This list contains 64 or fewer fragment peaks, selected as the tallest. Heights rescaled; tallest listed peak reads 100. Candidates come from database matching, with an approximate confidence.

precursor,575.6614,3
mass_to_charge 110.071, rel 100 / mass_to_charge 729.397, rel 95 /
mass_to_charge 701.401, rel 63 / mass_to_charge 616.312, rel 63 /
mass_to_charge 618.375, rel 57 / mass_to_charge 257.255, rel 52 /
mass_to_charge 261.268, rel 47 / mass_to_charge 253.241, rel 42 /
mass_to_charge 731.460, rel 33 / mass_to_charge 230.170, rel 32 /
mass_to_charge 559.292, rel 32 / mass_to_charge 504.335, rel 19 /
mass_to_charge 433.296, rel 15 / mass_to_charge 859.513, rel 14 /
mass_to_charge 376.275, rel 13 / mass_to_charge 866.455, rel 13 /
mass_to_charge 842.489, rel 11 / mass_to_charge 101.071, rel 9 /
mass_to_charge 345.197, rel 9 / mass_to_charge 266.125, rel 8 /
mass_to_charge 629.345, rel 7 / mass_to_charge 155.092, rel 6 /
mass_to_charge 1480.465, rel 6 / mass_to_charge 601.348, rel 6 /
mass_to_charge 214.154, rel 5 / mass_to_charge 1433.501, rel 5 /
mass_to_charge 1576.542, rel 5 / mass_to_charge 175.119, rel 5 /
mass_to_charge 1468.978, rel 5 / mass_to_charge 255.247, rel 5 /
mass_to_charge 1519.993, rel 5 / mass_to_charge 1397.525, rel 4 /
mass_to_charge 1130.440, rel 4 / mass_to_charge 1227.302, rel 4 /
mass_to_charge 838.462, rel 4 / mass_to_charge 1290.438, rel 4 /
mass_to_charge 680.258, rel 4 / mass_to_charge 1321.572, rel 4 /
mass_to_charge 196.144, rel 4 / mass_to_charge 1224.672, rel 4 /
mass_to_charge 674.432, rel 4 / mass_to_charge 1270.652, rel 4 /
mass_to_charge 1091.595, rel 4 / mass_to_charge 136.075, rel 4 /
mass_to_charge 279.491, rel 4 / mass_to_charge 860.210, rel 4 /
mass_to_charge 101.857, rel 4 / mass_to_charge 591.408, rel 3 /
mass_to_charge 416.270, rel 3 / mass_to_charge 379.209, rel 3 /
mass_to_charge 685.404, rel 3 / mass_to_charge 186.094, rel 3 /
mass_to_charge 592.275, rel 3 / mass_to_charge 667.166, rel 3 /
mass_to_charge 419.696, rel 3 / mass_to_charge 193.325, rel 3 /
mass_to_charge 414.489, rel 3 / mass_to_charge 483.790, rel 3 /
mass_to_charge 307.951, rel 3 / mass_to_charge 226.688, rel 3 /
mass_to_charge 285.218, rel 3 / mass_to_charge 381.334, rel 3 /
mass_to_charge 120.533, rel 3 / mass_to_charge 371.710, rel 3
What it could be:
- [TMT6plex]-DVDGLHQINAGK[TMT6plex] [99%]
Chemical formula: C69[13C]8H127N19[15N]2O23 | Error: +0.1 ppm | Share of listed intensity explained: 67% | Bond coverage: 10 of 11 | Species: Mytilus galloprovincialis | Neutral mass: 1723.962 Da
Assigned peaks:
imm. Q	101.071
imm. H	110.071
tag ion	230.170
internal HQ	266.125
b1	345.197
y1	376.275
internal LHQ	379.209
a2	416.270
y2	433.296
y3	504.335
b3	559.292
y4-NH3	601.348
b4	616.312
y4	618.375
a5	701.401
b5	729.397
y5	731.460
a6	838.462
y6-NH3	842.489
y6	859.513
b6	866.455

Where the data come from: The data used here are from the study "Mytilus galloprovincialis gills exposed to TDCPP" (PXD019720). The sample was sourced from Mytilus galloprovincialis. Conditions of this sample: run type: fraction series; material: gills; mixed conditions: control, solvent control (acetone) and TDCPP 10 µg/L at 7 and 28 days; extract: high pH reversed-phase peptide fraction; fraction: fraction 4. Enzyme used for proteolysis: trypsin. For these measurements the instrument was LTQ Orbitrap Elite.